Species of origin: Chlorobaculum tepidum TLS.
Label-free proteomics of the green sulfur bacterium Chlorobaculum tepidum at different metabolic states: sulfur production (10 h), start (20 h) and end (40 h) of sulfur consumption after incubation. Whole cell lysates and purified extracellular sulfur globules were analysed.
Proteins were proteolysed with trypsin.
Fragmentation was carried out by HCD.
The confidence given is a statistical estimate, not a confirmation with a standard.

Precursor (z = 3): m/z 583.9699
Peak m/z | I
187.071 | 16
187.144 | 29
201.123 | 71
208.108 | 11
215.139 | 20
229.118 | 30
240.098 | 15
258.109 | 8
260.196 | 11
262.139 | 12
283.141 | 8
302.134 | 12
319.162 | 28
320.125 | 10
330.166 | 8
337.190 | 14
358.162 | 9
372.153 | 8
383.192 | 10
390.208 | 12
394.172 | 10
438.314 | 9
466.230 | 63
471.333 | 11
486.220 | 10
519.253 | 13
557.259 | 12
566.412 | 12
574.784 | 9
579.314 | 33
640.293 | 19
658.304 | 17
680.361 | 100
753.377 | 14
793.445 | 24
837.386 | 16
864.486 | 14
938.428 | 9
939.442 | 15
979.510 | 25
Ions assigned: 262.139 = y2 +DK, 319.162 = y3 +G, 466.230 = y4 +F, 579.314 = y5 +L, 680.361 = y6 +T, 793.445 = y7 +I, 864.486 = y8 +A, 979.510 = y9 +D, 229.118 = b2 +DL, 358.162 = b3 +E, 486.220 = b4 +Q, 557.259 = b5 +A, 658.304 = b6 +T, 302.134 = y3-NH3, 640.293 = b6-H2O, 753.377 = b7-H2O, 939.442 = b9-H2O, 201.123 = a2, 330.166 = a3, 187.071 = DA internal, 187.144 = TI-CO internal, 215.139 = TI internal, 240.098 = EQ-H2O internal, 258.109 = EQ internal, 320.125 = FGD internal
Peptide matches:
1) DLEQATIDAITLFGDK [very strong, 99%]
Matched intensity: 79%
Bonds covered: 13 of 15
From protein: Type I restriction enzyme endonuclease subunit (hsdR, Q8KBB1)
Location: 748-763
Order not shown by the fragments: D1-L2, D15-K16